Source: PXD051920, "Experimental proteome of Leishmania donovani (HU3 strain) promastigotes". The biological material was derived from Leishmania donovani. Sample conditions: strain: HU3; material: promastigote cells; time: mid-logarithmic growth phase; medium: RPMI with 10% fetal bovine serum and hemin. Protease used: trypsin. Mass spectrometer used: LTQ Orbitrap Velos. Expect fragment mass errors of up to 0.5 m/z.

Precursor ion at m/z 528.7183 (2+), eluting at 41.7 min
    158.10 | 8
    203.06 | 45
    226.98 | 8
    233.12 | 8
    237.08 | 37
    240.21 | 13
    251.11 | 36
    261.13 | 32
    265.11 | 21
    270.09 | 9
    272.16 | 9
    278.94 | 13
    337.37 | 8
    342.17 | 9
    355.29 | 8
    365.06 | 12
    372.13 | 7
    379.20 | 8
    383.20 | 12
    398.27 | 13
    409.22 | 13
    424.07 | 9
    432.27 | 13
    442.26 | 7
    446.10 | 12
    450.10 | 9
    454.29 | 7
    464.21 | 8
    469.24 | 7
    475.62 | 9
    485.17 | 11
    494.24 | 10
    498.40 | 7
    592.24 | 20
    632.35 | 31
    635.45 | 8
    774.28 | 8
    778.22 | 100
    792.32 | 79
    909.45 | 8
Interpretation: FMGEC[Carbamidomethyl]EQR
Probability: 98%
Competing matches: none close
Modified residues: carbamidomethylation on C5; Chemical formula: C42H65N13O15S2; Precursor error: +5.3 ppm; Cleavages seen: 4 of 7; Neutral mass: 1055.422 Da
Peak labels: y1-NH3+ at 158.10 | a2+ at 251.11 | b2-H2O+ at 261.13 | b2+ at 278.94 | y3+ at 432.27 | y4+ at 592.24 | y6+ at 778.22 | y7+ at 909.45